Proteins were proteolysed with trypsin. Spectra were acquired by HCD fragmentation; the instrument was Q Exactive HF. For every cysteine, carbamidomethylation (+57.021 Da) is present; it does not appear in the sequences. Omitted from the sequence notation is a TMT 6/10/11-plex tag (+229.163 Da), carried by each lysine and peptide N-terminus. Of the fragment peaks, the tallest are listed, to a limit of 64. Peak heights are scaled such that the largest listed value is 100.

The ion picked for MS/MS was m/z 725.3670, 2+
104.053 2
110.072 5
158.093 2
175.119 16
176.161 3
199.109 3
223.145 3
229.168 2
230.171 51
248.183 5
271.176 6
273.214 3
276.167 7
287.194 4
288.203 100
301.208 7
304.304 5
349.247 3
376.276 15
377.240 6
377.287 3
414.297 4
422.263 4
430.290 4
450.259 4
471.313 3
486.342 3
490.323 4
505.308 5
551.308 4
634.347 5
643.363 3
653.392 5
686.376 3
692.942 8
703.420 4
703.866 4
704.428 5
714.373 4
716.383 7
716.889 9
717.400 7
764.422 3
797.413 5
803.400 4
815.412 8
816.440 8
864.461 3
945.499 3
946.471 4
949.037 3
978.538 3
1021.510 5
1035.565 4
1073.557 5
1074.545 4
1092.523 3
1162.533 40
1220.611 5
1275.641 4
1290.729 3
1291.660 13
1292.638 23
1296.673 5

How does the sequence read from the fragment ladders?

Neutral precursor mass: 1448.719 Da, from m/z 725.3670 at charge 2+.

For the b series, read from the N-terminus and start from a proton (1.007):
b1 287.194: +286.187 = G with the terminal +229.16
b2 450.259: +163.065 = Y
b3 551.308: +101.049 = T
b4 714.373: +163.065 = Y
b5 815.412: +101.039 = T
b6 946.471: +131.059 = M
b8 1162.533: +216.062 = a gap (could be D + T, or E + S, in either order)
What is left from the last b ion to MH+ less water: 269.18 = a gap (could be L/I + R, in either order)

From these steps alone: GYTYTM[gap 216.062][gap 269.18].

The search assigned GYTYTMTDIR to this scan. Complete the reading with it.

Gap 216.062 -> TD (216.075)
Gap 269.18 -> IR (269.185)
Peptide mass: 1448.717 Da (calculated).

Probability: 0.99
Labelled peaks: 104.053: immonium M; 158.093: y1-NH3; 175.119: y1; 230.171: tag ion; 271.176: y2-NH3; 287.194: b1; 288.203: y2; 422.263: a2; 450.259: b2; 551.308: b3; 686.376: a4; 714.373: b4; 797.413: b5-H2O; 815.412: b5; 946.471: b6; 1162.533: b8; 1275.641: b9